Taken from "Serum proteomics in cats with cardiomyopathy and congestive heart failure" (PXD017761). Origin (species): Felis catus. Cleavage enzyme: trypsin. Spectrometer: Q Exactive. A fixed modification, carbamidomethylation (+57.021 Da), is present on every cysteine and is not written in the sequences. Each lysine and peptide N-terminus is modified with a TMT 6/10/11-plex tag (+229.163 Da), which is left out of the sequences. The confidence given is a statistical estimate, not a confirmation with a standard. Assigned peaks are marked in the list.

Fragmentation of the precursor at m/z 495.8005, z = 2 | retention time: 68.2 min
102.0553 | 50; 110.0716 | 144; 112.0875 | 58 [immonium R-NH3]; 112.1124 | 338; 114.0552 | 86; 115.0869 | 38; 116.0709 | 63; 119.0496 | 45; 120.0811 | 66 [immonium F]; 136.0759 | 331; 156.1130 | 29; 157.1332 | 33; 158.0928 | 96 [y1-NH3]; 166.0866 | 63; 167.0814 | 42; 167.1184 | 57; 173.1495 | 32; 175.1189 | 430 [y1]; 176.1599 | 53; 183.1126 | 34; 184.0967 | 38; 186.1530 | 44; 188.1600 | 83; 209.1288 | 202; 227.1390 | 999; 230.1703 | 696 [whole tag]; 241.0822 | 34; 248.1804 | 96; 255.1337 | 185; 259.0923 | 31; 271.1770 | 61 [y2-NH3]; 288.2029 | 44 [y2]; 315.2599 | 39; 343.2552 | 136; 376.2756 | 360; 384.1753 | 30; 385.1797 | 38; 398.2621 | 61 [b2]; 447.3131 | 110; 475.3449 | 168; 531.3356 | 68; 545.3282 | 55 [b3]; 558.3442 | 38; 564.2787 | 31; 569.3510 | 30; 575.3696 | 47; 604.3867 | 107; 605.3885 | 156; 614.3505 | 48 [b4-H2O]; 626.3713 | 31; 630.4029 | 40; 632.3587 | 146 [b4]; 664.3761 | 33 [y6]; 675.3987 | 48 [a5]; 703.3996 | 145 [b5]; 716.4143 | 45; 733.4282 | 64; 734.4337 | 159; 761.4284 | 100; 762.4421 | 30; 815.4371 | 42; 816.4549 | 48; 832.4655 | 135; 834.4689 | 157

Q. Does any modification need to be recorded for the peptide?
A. None to report.

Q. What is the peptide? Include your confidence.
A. PAFSAIR (almost certain)

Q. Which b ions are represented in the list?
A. b2, b3, b4 and b5.

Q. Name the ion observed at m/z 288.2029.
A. The signal at m/z 288.2029 corresponds to y2, namely the last 2 residues (IR), charge 1+.

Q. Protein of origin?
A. Complement C1q subcomponent subunit A (C1QA, A0ABI8A7P4), residues 149 to 155.

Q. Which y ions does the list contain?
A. y1, y2 and y6.